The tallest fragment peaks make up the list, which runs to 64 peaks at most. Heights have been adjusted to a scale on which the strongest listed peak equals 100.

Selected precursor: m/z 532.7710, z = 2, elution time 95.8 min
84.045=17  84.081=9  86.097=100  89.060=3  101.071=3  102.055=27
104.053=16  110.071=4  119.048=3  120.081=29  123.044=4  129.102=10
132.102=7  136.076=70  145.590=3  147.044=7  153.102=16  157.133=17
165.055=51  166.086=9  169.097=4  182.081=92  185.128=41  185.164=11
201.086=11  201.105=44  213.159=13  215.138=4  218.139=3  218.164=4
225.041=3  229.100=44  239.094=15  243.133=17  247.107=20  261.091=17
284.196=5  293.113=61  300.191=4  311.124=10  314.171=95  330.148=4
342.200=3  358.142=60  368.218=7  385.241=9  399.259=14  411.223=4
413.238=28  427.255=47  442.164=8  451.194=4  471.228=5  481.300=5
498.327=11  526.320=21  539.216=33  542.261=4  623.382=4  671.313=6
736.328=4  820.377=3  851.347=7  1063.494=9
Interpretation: LAELVPMEY
Probability: 99%
Modified residues: none
Elemental formula: C49H77N9O15S
Theoretical neutral mass: 1063.5260 Da
Precursor mass error: +1.4 ppm
Explained intensity: 77%
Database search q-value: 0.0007
Matched peaks:
84.05 → immonium E-H2O
86.10 → immonium L/I
102.06 → immonium E
104.05 → immonium M
136.08 → immonium Y
157.13 → a2
182.08 → y1
185.13 → b2
185.16 → internal-LV-CO
201.09 → internal-AE
201.11 → internal-PM-CO
213.16 → internal-LV
215.14 → internal-EL-CO
229.10 → internal-PM
243.13 → internal-EL
261.09 → internal-ME
293.11 → y2-H2O
311.12 → y2
314.17 → b3
342.20 → internal-ELV
358.14 → internal-PME
399.26 → a4
413.24 → internal-AELV
427.26 → b4
442.16 → y3
498.33 → a5
526.32 → b5
539.22 → y4
623.38 → b6

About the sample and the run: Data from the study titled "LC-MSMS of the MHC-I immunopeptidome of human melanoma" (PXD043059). This sample is of Homo sapiens origin. Digestion enzyme: none used. Mass spectrometer: orbitrap.